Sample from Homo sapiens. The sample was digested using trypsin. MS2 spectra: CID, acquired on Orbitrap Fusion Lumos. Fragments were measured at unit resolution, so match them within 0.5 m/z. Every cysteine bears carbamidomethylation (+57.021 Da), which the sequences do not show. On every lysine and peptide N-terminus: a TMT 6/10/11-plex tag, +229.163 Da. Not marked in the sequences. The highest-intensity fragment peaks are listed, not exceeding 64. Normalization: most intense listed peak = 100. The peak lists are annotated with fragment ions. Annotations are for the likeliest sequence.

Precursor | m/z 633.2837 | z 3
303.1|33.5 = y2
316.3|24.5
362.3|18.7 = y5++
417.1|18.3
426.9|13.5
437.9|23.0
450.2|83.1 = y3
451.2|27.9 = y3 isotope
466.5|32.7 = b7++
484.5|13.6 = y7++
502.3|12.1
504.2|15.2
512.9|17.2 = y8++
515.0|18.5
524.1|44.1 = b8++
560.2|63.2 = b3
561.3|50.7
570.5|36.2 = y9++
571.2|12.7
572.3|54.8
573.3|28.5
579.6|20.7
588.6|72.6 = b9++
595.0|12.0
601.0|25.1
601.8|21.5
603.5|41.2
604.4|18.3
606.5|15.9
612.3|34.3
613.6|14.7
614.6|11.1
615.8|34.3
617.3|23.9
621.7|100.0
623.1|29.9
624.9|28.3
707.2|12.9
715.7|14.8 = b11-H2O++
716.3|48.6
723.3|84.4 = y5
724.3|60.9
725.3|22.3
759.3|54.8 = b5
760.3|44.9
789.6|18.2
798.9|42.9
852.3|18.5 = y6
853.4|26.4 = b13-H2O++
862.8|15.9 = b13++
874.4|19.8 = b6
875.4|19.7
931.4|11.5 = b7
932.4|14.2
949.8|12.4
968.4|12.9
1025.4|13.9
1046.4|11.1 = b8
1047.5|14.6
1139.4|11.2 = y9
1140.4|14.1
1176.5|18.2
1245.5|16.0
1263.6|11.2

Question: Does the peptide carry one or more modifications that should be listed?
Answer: Yes. Modification(s): oxidation on M12.

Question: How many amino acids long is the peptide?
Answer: 14 residues long.

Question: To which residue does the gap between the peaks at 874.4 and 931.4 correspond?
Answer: Subtraction gives 57.0, which matches the residue mass of glycine (G) (57.0).

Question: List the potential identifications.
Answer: GSWAQDGDESWM(+15.99)QR
Match probability: 99%
Close rivals: n/a

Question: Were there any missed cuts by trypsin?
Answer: None were missed.

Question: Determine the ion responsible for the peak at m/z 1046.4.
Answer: The signal at m/z 1046.4 is annotated b8: the first 8 residues (GSWAQDGD), charge 1+.

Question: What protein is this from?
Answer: Lysine-specific demethylase 2A (KDM2A, Q9Y2K7), residues 882 to 895.

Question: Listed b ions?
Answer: b3, b5, b6, b7, b8, b9 and b13.